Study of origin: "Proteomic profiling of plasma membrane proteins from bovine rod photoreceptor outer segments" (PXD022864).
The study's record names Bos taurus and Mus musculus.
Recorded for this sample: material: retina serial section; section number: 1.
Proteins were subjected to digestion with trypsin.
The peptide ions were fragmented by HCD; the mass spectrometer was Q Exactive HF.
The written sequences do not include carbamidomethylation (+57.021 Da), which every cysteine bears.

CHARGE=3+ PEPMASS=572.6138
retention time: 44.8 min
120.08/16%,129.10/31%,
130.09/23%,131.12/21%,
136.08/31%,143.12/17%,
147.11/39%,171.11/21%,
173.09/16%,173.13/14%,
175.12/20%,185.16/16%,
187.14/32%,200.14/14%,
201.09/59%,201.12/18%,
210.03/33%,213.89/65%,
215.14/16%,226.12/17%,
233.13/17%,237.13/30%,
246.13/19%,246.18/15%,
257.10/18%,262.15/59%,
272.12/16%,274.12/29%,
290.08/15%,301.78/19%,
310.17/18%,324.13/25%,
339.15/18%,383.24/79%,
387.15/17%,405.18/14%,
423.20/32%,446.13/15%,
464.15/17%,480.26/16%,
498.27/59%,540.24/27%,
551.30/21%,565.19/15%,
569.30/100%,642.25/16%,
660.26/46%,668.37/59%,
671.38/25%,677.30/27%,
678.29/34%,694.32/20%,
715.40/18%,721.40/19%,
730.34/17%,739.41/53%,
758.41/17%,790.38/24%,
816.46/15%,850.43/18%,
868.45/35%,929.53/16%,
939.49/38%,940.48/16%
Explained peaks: 129.10: y1-H2O | 130.09: y1-NH3 | 147.11: y1 | 246.13: a2 | 246.18: y2 | 272.12: internal AEA | 274.12: b2 | 324.13: internal AN[Deamidated]H | 383.24: y3 | 423.20: internal VAN[Deamidated]H | 498.27: y4 | 569.30: y5 | 660.26: b6-H2O | 668.37: y6 | 739.41: y7 | 850.43: y8-H2O | 868.45: y8 | 939.49: y9
Proposed peptide: ICSSETVAEAVAN[Deamidated]HVK
How sure: 0.99
Modifications: deamidation on N13
Monoisotopic mass: 1714.8196 Da
Precursor error: -0.0 ppm
Protein match: Interphotoreceptor matrix proteoglycan 2 (Impg2, Q80XH2)
Position in protein: 84-99
Observed mass: 1714.820 Da
Residues the ladder does not order: I1-C2, S3-V7